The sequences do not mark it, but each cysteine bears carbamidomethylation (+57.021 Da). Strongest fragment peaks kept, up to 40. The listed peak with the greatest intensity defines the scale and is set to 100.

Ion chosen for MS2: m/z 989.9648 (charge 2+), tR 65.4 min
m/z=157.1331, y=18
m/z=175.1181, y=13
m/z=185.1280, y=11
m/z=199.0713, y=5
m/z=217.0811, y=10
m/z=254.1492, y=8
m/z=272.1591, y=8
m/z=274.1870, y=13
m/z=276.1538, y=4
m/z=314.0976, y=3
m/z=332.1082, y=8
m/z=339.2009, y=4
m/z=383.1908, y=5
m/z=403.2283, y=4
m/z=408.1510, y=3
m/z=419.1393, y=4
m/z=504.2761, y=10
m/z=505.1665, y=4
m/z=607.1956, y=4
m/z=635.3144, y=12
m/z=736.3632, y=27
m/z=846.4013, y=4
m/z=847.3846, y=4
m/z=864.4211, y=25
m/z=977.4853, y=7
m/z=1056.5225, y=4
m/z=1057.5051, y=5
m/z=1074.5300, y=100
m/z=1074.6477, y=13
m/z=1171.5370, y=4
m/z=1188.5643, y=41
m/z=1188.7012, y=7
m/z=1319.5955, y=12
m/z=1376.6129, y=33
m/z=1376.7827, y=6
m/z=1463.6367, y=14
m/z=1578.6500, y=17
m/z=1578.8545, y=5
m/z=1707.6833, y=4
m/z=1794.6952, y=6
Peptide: ALSEN[Deamidated]SGMNPIQTMTEVR
Confidence in the match: 55%
Not ruled out: ALSENSGMN[Deamidated]PIQTMTEVR (prob. 40%)
Positional isomers that this scan does not fully resolve.
Protein match: T-complex protein 1 subunit epsilon (CCT5, P48643)
Residues: 461-478
Measured neutral mass: 1977.915 Da
Peak identities for the first candidate:
  157.1331 a2
  175.1181 y1
  185.1280 b2
  254.1492 b3-H2O
  272.1591 b3
  274.1870 y2
  314.0976 internal SEN[Deamidated]-H2O
  332.1082 internal SEN[Deamidated]
  339.2009 internal PIQ
  383.1908 b4-H2O
  403.2283 y3
  419.1393 internal SEN[Deamidated]S
  504.2761 y4
  635.3144 y5
  736.3632 y6
  864.4211 y7

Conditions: Species sampled: Homo sapiens. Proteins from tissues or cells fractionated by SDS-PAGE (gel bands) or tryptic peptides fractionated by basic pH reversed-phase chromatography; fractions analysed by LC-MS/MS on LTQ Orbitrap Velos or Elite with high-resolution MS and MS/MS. Conditions of this sample: clinical group: histologically normal; time: adult; material: CD8+ T cells; extract: basic reversed-phase peptide fractionation; method: basic reversed-phase fractionation, LTQ Orbitrap Elite; fraction: 12. Fragmentation = HCD.